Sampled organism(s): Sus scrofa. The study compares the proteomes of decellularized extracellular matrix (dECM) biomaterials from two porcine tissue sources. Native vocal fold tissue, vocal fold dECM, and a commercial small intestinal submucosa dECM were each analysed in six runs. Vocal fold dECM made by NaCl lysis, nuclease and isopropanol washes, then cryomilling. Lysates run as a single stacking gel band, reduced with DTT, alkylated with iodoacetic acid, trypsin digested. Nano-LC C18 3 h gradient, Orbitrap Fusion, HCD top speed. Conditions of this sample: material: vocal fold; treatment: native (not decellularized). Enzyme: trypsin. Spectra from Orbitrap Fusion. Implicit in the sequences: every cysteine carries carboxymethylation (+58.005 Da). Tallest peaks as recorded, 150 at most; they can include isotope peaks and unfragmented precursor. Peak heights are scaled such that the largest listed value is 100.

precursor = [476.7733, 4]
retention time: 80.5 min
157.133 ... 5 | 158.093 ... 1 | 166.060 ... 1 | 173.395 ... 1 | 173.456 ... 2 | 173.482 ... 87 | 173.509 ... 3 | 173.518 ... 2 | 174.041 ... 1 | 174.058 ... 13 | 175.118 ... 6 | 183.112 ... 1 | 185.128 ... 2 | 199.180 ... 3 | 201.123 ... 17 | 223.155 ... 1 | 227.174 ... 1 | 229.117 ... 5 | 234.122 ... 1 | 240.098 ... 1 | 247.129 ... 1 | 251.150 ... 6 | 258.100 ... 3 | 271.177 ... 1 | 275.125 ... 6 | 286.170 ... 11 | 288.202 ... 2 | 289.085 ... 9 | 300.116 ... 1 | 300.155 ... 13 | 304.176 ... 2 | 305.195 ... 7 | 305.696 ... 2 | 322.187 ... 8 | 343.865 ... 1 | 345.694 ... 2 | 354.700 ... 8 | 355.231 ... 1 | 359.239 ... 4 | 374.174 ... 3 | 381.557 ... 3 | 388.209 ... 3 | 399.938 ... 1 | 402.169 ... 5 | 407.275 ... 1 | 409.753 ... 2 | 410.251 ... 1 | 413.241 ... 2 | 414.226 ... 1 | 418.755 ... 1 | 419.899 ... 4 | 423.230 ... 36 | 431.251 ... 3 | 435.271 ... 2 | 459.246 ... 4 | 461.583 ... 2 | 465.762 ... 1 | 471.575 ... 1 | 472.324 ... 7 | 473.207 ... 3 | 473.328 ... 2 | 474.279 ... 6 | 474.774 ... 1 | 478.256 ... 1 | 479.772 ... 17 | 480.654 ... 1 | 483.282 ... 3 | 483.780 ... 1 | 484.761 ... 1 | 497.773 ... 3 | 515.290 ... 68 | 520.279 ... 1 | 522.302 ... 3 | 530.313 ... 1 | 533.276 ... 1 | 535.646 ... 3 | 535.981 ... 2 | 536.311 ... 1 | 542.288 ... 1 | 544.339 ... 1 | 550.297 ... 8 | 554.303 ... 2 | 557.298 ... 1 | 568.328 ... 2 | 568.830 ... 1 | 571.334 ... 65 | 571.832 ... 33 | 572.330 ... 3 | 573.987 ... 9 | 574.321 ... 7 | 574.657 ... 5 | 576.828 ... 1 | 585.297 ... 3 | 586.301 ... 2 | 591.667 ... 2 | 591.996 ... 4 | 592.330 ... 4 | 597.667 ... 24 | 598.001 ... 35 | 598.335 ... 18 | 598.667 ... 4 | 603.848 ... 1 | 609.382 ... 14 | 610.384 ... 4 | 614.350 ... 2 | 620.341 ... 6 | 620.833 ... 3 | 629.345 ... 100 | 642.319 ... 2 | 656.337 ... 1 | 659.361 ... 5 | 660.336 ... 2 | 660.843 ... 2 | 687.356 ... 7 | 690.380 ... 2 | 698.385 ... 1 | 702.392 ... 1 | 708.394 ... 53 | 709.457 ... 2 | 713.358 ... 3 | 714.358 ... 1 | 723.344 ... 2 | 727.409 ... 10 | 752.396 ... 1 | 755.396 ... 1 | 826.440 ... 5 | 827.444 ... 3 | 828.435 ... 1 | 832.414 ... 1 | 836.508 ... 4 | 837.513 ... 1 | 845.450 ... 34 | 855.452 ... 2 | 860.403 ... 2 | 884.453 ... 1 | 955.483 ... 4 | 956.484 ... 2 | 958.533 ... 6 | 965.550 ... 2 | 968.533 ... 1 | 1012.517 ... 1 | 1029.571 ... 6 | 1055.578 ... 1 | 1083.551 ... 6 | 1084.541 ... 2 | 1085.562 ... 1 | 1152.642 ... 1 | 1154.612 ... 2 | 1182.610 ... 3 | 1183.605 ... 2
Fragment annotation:
175.12 y1
288.20 y2
359.24 y3
472.32 y4
609.38 y5
305.20 y5(2+)
836.51 y7
418.76 y7(2+)
965.55 y8
483.28 y8(2+)
568.33 y10(2+)
603.85 y11(2+)
535.65 y14(3+)
573.99 y15(3+)
597.67 y16(3+)
185.13 b2
300.16 b3
698.39 b6
826.44 b8
158.09 y1-NH3
271.18 y2-NH3
659.36 y12-H2O(2+)
752.40 b7-NH3
157.13 a2
305.70 y5(2+) M+1
473.33 y4 M+1
483.78 y8(2+) M+1
535.98 y14(3+) M+1
536.31 y14(3+) M+2
568.83 y10(2+) M+1
574.32 y15(3+) M+1
574.66 y15(3+) M+2
598.00 y16(3+) M+1
598.34 y16(3+) M+2
598.67 y16(3+) M+3
610.38 y5 M+1
827.44 b8 M+1
837.51 y7 M+1
Peptide matches:
  IADRLEAGLEQVHLALR, very likely, 90%
Modifications: none; Elemental formula: C83H142N26O25; Error: +0.1 ppm; Backbone bonds with an ion: 13 of 16; Order taken from the database: R4-E6, Q11-V12